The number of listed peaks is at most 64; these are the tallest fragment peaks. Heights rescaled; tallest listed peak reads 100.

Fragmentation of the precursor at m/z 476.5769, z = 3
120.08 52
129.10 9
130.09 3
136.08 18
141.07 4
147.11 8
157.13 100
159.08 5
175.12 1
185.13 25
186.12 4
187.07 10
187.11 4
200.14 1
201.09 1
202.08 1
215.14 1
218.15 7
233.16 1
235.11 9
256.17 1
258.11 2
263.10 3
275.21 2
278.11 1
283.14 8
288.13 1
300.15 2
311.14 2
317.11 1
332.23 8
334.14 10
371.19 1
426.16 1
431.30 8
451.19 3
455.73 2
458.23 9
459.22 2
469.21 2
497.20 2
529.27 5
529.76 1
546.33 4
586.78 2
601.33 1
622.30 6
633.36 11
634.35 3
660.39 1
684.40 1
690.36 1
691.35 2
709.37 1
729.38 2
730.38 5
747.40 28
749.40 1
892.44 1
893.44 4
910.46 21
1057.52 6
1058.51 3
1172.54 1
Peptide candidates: {"AIADFYNSDVGKK": 0.99}
Modified residues: none | Intensity explained: 88% | Bonds covered: 11 of 12 | Residues whose order the peaks leave open: A1-I2
Fragment assignments: 147.11 y1, 275.21 y2, 332.23 y3, 431.30 y4, 546.33 y5, 633.36 y6, 747.40 y7, 910.46 y8, 455.73 y8(2+), 1057.52 y9, 529.27 y9(2+), 1172.54 y10, 586.78 y10(2+), 622.30 y11(2+), 185.13 b2, 256.17 b3, 371.19 b4, 129.10 y1-H2O, 130.09 y1-NH3, 729.38 y7-H2O, 730.38 y7-NH3, 892.44 y8-H2O, 893.44 y8-NH3, 157.13 a2, 159.08 internal-AD-CO, 186.12 internal-GK, 187.07 internal-AD, 202.08 internal-NS, 235.11 internal-DF-CO, 263.10 internal-DF, 278.11 internal-YN, 283.14 internal-FY-CO, 300.15 internal-IAD, 311.14 internal-FY, 317.11 internal-NSD, 334.14 internal-ADF, 426.16 internal-DFY, 497.20 internal-ADFY, 120.08 Imm-F, 136.08 Imm-Y

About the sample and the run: The proteins were cleaved with trypsin. Spectra from Orbitrap Exploris 480, fragmentation method HCD.